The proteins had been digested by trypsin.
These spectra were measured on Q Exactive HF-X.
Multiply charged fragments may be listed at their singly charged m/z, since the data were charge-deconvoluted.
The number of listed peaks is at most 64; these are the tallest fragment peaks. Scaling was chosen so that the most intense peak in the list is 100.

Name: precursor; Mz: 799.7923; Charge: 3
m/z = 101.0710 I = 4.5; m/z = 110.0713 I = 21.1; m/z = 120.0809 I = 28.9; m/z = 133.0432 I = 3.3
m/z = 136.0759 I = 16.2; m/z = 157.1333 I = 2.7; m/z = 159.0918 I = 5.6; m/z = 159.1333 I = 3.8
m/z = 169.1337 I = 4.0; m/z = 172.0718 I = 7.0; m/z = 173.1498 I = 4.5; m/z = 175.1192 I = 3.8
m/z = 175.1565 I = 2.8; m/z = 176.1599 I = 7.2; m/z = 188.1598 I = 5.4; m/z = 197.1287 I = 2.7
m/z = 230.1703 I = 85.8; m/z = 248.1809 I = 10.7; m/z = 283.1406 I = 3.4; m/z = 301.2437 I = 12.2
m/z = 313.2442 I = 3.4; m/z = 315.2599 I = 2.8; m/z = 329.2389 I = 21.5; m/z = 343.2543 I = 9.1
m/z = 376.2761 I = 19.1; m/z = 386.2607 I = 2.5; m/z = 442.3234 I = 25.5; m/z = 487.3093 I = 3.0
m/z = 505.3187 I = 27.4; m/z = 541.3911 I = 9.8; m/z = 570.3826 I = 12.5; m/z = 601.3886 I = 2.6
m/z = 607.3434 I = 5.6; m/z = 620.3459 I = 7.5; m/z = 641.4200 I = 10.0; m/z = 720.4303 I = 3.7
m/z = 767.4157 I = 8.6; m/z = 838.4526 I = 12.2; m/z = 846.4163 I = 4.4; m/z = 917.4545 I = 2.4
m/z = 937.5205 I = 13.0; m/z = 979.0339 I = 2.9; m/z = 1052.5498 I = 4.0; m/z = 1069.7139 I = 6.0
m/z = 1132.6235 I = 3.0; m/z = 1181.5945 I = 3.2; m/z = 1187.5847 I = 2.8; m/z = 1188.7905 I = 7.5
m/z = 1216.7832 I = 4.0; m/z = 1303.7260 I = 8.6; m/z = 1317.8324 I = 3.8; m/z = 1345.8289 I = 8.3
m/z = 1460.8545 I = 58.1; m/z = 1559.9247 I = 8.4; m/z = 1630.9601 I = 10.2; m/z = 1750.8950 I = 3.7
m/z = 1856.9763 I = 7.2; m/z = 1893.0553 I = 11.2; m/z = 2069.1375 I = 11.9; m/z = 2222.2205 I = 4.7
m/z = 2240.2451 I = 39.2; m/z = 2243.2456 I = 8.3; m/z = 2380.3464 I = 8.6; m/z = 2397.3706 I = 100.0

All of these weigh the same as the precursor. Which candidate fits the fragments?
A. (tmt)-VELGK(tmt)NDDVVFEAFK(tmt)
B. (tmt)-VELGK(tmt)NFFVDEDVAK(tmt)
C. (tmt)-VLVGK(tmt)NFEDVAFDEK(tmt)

C
b and y ion matches: 3 for A, 3 for B and 20 for C.

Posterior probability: 99%
Fragment assignments: 2397.37: precursor, 230.17: tag ion, 1460.85: b9, 120.08: imm F, 505.32: y2, 442.32: b2, 329.24: b1, 376.28: y1, 937.52: y6, 301.24: a1, 838.45: y5, 2069.14: y14, 1893.06: b13, 1630.96: b11, 541.39: b3, 767.42: y4, 1559.92: b10, 1345.83: b8, 620.35: y3, 1188.79: a7, 1856.98: y12, 1069.71: b6, 1052.55: y7, 1216.78: b7, 1317.83: a8, 1181.59: y8, 487.31: y2-H2O